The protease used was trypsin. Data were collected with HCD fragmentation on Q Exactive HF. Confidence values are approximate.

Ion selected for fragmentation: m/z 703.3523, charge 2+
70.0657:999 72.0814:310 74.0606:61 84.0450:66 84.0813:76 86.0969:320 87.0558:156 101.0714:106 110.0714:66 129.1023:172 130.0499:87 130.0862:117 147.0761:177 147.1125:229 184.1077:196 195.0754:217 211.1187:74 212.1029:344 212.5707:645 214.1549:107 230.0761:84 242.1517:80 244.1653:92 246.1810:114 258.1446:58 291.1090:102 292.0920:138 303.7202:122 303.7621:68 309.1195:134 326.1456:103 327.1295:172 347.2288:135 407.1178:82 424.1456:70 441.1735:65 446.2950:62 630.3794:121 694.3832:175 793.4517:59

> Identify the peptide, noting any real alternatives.
NPNDTAVTM(+15.99)VTVK
Match probability: 99%
Alternatives: -

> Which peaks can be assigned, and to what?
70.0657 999 immonium P
72.0814 310 immonium V
74.0606 61 immonium T
84.0450 66 n/a
84.0813 76 immonium K-NH3
86.0969 320 n/a
87.0558 156 a1
101.0714 106 n/a
110.0714 66 n/a
129.1023 172 y1-H2O
130.0499 87 n/a
130.0862 117 y1-NH3
147.0761 177 n/a
147.1125 229 y1
184.1077 196 a2
195.0754 217 b2-NH3
211.1187 74 n/a
212.1029 344 b2
212.5707 645 n/a
214.1549 107 n/a
230.0761 84 internal ND
242.1517 80 n/a
244.1653 92 n/a
246.1810 114 y2
258.1446 58 n/a
291.1090 102 n/a
292.0920 138 n/a
303.7202 122 n/a
303.7621 68 n/a
309.1195 134 b3-NH3
326.1456 103 b3
327.1295 172 internal PND
347.2288 135 y3
407.1178 82 n/a
424.1456 70 b4-NH3
441.1735 65 b4
446.2950 62 y4
630.3794 121 y6-CH4SO
694.3832 175 y6
793.4517 59 y7

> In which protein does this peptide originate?
Flagellum-specific peptidoglycan hydrolase FlgJ (FlgJ) (R53137_KAKDMLNK_01334, A0ABM9MZM7), residues 48 to 60; the same sequence is also encoded elsewhere (other genes: 1).

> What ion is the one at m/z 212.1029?
m/z 212.1029 is identified as b2, representing the first 2 residues (NP), charge 1+.

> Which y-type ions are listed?
y1, y2, y3, y4, y6 and y7.